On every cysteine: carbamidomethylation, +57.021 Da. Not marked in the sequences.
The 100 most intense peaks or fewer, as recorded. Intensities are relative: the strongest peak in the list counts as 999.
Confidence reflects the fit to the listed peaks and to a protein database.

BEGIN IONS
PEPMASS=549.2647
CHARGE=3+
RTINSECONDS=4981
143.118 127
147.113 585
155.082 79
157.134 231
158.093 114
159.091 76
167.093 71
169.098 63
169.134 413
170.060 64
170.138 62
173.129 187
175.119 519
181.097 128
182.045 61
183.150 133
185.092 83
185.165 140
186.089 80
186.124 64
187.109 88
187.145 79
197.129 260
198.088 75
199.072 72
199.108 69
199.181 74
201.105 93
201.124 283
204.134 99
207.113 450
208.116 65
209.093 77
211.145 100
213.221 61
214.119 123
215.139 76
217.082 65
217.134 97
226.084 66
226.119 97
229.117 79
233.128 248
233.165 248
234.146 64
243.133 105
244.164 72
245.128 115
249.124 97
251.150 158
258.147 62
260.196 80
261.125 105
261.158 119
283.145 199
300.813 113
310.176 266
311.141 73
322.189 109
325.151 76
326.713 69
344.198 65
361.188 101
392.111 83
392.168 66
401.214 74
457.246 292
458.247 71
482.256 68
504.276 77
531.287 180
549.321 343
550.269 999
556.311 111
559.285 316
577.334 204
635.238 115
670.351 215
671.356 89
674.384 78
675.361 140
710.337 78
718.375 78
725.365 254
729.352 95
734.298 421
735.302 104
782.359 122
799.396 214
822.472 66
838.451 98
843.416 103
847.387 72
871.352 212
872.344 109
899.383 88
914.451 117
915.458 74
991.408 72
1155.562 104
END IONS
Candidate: VKDM(ox)EDLENVFYK
Estimated confidence: 0.99
Mods: oxidation on M4 | Molecular formula: C73H112N16O25S | Intensity explained: 19% | Cleavages seen: 7 of 12
Fragment annotation: y1 = 147.113, y2 = 310.176, y3 = 457.246, y4 = 556.311, y5 = 670.351, y6 = 799.396, b6 = 734.298, b7 = 847.387, y6-NH3 = 782.359, b2-NH3 = 211.145, y3 iso1 = 458.247, y5 iso1 = 671.356, b6 iso1 = 735.302

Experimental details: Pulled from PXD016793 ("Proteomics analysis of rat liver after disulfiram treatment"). The sample comes from Rattus norvegicus. The sample: strain: Sprague-Dawley; material: liver; treatment: disulfiram; dose: 100 mg/kg body weight; medium: standard diet; time: 12 weeks. Peptides were produced with trypsin as the protease. The spectra come from Q Exactive, and fragmentation was by HCD.